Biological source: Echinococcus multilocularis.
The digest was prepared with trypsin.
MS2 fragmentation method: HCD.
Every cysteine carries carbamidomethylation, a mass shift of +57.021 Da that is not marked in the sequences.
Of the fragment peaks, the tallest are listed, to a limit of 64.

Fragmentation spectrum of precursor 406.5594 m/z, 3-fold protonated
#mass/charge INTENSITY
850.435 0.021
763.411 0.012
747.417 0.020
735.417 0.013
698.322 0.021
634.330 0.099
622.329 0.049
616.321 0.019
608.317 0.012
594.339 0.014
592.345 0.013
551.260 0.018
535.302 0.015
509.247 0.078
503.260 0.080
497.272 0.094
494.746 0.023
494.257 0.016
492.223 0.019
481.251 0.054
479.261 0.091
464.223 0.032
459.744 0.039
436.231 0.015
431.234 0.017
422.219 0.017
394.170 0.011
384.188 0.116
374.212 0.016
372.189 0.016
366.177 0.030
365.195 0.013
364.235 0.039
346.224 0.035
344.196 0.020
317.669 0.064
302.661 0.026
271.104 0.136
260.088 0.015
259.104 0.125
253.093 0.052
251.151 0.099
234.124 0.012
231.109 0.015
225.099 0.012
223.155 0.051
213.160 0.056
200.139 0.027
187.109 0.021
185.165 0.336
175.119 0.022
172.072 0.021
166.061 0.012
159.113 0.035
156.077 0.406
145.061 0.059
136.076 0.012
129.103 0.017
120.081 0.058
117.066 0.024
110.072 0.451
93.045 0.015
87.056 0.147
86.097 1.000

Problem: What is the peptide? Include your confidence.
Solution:
1) IVSGNLHILDH	99%

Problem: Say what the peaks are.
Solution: 86.10 immonium L/I | 87.06 immonium N | 110.07 immonium H | 117.07 SG-CO internal | 145.06 SG internal | 156.08 y1 | 159.11 VS-CO internal | 172.07 GN internal | 185.17 a2 | 187.11 VS internal | 213.16 b2 | 223.16 LH-CO internal | 251.15 LH internal | 253.09 y2-H2O | 259.10 SGN internal | 271.10 y2 | 317.67 y5^2 | 364.24 LHI internal | 365.20 NLH internal | 366.18 y3-H2O | 372.19 SGNL internal | 374.21 y6^2 | 384.19 y3 | 431.23 y7^2 | 459.74 y8^2 | 479.26 y4-H2O | 494.26 y9-H2O^2 | 494.75 y9-NH3^2 | 497.27 y4 | 503.26 y9^2 | 616.32 y5-H2O | 634.33 y5 | 747.42 y6